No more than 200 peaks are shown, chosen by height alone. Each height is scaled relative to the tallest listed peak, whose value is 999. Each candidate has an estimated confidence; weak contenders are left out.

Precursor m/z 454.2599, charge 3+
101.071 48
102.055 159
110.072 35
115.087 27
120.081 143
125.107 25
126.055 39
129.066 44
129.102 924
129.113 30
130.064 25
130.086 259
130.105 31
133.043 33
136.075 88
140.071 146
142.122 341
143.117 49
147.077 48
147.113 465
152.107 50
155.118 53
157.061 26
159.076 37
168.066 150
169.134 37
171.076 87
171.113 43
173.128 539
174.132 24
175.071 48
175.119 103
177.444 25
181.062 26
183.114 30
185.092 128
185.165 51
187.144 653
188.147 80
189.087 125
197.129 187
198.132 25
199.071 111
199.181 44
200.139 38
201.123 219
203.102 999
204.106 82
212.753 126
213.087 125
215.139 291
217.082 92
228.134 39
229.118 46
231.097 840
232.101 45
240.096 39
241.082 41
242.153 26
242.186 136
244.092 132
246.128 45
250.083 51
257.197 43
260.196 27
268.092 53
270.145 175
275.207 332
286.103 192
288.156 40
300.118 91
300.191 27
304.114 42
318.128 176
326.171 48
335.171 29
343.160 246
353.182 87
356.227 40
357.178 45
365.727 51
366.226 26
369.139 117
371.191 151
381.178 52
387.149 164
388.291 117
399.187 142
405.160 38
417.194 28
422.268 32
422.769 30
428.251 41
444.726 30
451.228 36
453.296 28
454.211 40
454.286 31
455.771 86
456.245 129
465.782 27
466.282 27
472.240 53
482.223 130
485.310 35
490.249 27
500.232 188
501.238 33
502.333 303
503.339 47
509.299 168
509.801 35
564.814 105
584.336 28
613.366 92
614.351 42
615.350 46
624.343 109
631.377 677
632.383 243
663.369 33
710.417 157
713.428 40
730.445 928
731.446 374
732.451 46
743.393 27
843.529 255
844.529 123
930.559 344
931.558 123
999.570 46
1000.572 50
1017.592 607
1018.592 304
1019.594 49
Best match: ITESSIVENLKK
Confidence in the match: 99%
Also possible: n/a
Mods: none
Mass error: -2.3 ppm
Precursor neutral mass: 1359.758 Da
What each peak is:
203.102  internal TE-CO
730.445  y6
129.102  y1-H2O
231.097  internal TE
631.377  y5
187.144  a2
1017.592  y9
173.128  internal SI-CO
147.113  y1
731.446  y6 isotope
930.559  y8
275.207  y2
1018.592  y9 isotope
502.333  y4
215.139  b2
130.086  y1-NH3
843.529  y7
343.160  internal VEN
632.383  y5 isotope
201.123  internal SI
286.103  internal ESS-H2O
500.232  b5-H2O
197.129  b2-H2O
318.128  internal TES
270.145  internal SSI-H2O
509.299  y9++
102.055  imm. E
242.186  internal LK
244.092  internal EN
456.245  internal IVEN
213.087  internal TE-H2O
189.087  internal ES-CO
844.529  y7 isotope
931.558  y8 isotope
388.291  y3
199.071  internal ES-H2O
624.343  y11++
564.814  y10-H2O++
217.082  internal ES
613.366  y5-H2O
300.118  internal TES-H2O
204.106  internal TE-CO isotope
188.147  a2 isotope
365.727  y6++
1000.572  y9-NH3
1019.594  y9 2nd isotope
326.171  b3-H2O
147.077  internal SS-CO
175.071  internal SS
503.339  y4 isotope
229.118  internal VE
732.451  y6 2nd isotope
357.178  internal ENL
232.101  internal TE isotope
257.197  y2-H2O
304.114  internal ESS
614.351  y5-NH3
356.227  internal NLK
288.156  internal SSI
228.134  internal NL
200.139  internal NL-CO
405.160  internal TESS
509.801  y9++ isotope
485.310  y4-NH3
501.238  b5-H2O isotope
422.268  y7++
183.114  internal SI-H2O
422.769  y7++ isotope
417.194  internal ESSI
466.282  y8++ isotope
300.191  internal SIV
465.782  y8++
157.061  internal SS-H2O
366.226  y6++ isotope
198.132  b2-H2O isotope
174.132  internal SI-CO isotope

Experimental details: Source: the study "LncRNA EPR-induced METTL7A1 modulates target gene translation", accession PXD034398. organism=Mus musculus. Cleaved with trypsin. Mass spectrometer: Q Exactive.